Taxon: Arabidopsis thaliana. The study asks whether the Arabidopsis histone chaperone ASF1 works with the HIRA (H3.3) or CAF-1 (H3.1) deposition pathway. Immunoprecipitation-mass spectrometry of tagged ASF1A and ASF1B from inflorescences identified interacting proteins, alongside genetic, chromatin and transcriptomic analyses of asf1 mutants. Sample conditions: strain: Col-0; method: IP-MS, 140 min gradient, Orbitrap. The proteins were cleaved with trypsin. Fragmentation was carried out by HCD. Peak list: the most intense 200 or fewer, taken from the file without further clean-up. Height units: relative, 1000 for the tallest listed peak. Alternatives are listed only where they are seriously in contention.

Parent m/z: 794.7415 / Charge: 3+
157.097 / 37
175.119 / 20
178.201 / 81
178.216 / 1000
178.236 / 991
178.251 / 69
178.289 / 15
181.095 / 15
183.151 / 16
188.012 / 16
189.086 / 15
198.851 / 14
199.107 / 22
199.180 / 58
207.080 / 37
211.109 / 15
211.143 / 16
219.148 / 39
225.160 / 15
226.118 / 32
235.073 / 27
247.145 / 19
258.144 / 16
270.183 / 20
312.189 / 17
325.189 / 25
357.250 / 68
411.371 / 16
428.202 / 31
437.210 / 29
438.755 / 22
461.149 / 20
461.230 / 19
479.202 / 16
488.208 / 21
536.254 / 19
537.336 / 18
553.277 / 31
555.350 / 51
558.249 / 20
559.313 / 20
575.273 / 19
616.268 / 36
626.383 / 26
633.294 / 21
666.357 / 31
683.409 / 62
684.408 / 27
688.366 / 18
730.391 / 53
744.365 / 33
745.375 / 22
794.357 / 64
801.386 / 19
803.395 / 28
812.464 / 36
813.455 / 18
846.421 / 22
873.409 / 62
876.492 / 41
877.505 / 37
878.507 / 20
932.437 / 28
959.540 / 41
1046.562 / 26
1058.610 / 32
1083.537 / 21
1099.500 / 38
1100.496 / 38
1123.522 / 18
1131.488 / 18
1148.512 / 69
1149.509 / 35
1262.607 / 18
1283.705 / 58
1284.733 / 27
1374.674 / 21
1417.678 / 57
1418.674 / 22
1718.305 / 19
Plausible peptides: {"REDSQKEPEPQVFWAPTPLK": "90%"}
Chemical formula: C108H164N28O33; Error: +0.5 ppm; Intensity explained: 15%; Bonds covered: 11 of 19; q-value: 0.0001; Precursor neutral mass: 2381.203 Da
Fragment annotation:
* 357.250 = y3
* 428.202 = b7-H2O++
* 437.210 = b7++
* 488.208 = b4
* 537.336 = y5-H2O
* 555.350 = y5
* 616.268 = b5
* 626.383 = y6
* 744.365 = b6
* 745.375 = b6 isotope
* 812.464 = y7
* 873.409 = b7
* 959.540 = y8
* 1058.610 = y9
* 1099.500 = b9
* 1100.496 = b9 isotope
* 1283.705 = y11